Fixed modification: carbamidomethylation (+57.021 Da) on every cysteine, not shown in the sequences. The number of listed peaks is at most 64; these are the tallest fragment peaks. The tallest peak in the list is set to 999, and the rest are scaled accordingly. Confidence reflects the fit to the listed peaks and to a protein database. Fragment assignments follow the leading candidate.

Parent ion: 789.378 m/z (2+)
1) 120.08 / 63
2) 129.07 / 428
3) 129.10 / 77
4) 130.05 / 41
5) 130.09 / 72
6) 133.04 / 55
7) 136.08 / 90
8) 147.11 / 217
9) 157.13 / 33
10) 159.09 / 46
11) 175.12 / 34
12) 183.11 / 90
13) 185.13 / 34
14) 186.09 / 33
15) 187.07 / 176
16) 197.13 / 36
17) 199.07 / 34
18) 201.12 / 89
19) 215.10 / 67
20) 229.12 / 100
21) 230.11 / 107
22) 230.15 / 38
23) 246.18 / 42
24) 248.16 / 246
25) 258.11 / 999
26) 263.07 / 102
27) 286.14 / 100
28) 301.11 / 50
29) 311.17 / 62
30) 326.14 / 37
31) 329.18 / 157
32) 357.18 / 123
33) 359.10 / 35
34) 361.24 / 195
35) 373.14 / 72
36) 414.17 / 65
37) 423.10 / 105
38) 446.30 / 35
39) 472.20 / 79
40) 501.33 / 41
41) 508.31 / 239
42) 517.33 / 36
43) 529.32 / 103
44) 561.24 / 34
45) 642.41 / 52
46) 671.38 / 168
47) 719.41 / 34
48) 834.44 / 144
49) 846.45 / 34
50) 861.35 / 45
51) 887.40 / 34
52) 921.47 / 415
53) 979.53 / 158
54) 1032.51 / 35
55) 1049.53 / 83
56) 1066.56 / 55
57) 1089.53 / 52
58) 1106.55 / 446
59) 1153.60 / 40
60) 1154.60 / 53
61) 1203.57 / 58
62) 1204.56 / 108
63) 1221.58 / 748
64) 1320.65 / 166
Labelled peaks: 147.11 (y1), 248.16 (y2), 361.24 (y3), 508.31 (y4), 671.38 (y5), 834.44 (y6), 921.47 (y7), 1049.53 (y8), 1106.55 (y9), 1221.58 (y10), 1320.65 (y11), 129.07 (b2), 258.11 (b3), 357.18 (b4), 472.20 (b5), 129.10 (y1-H2O), 130.09 (y1-NH3), 230.15 (y2-H2O), 1032.51 (y8-NH3), 1089.53 (y9-NH3), 1203.57 (y10-H2O), 1204.56 (y10-NH3), 230.11 (a3), 329.18 (a4), 186.09 (int(GQ)), 187.07 (int(GE)), 201.12 (int(EV-CO)), 215.10 (int(VD)), 229.12 (int(EV)), 286.14 (int(GEV)), 301.11 (int(DGQ)), 414.17 (int(SYY)), 561.24 (int(SYYF)), 120.08 (immonium F), 136.08 (immonium Y)
Top candidate: AGEVDGQSYYFLTK
Estimated confidence: high, 99%
Elemental formula: C72H104N16O24
Matched intensity: 80%
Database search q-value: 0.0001
Protein match: Guanylate kinase (gmk, P72648)
Protein positions: 50-63
Protein's organism: Synechocystis sp.
Precursor neutral mass: 1576.741 Da
Order not shown by the fragments: A1-G2

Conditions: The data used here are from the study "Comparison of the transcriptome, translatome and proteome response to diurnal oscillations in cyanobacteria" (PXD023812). Sample organism: Synechocystis sp. PCC 6803 substr. GT-I. Sample details: strain: PCC 6803 substrain GT-I; material: cells; medium: BG-11; setting: turbidostat photobioreactor, artificial day-night light regime, 7% CO2. The proteins had been digested by trypsin. Note that the data were acquired on Q Exactive HF with HCD fragmentation.